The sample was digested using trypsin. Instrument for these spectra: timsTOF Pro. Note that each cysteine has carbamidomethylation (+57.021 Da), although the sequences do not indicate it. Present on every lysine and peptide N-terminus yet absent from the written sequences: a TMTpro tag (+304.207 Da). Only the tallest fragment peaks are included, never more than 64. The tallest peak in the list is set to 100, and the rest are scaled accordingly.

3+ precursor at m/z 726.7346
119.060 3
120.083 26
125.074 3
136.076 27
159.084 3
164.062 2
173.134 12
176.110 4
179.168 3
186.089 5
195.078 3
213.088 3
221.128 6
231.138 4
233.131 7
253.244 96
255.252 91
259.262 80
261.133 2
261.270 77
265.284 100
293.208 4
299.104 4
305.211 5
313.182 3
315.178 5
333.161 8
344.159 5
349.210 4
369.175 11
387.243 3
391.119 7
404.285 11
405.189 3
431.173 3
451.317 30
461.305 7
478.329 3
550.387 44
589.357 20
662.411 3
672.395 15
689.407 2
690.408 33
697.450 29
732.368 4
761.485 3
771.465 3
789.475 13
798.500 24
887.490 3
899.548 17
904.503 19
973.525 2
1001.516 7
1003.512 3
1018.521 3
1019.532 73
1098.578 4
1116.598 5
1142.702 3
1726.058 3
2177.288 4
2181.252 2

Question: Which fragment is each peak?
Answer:
120.083	imm. F
136.076	imm. Y
213.088	internal DP
305.211	whole tag
404.285	b1
431.173	internal TVDD
451.317	y1
461.305	b2
550.387	y2
589.357	b3
662.411	a4
672.395	b4-H2O
690.408	b4
697.450	y3
761.485	a5
771.465	b5-H2O
789.475	b5
798.500	y4
887.490	b6-NH3
899.548	y5
904.503	b6
1001.516	b7-H2O
1019.532	b7
1098.578	b8-H2O
1116.598	b8

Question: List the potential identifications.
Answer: VGQTVDDPYTTFVK [secure, 99%]

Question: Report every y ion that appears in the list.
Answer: y1, y2, y3, y4 and y5.